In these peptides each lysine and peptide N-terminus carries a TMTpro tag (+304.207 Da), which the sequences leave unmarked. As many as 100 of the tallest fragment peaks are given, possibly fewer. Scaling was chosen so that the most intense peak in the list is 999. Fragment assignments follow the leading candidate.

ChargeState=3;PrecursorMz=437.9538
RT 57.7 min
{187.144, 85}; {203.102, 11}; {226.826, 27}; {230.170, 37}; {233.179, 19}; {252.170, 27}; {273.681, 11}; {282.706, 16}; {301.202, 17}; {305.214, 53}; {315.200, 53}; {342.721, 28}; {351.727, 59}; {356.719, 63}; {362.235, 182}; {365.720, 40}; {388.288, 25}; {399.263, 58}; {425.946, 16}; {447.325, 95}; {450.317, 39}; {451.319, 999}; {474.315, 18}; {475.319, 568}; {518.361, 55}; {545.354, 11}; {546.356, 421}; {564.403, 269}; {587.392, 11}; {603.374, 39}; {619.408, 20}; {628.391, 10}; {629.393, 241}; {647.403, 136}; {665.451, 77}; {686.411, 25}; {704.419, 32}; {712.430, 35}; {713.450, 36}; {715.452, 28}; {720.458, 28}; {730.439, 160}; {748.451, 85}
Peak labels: 451.319 y1; 564.403 y2; 282.706 y2 2+; 665.451 y3; 362.235 b1; 475.319 b2; 546.356 b3; 647.403 b4; 748.451 b5; 629.393 b4-H2O; 730.439 b5-H2O; 447.325 a2; 518.361 a3; 619.408 a4; 720.458 a5; 203.102 int(TT); 305.214 intact tag
Suggested sequence: GLATTIK, 98%
Elemental formula: C47[13C]14H108N10[15N]4O16; Calculated monoisotopic mass: 1310.8419 Da; Explained intensity: 80%; Bond coverage: 6 of 6; Protein match: DNA-directed RNA polymerase subunit beta' (rpoC, Q6MJ10); Precursor neutral mass: 1310.840 Da; Order taken from the database: none

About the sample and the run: The sample was prepared from Bdellovibrio bacteriovorus HD100. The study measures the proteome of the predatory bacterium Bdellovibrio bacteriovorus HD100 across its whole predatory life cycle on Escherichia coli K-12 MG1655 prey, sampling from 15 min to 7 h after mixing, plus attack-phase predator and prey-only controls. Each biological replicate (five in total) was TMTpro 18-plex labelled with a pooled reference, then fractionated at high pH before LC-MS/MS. Sample conditions: strain: HD100 and K-12 MG1655; material: cell pellet; genotype: wild type; medium: Ca/HEPES buffer. Digestion of the proteins employed trypsin. Acquisition was done on Orbitrap Fusion Lumos.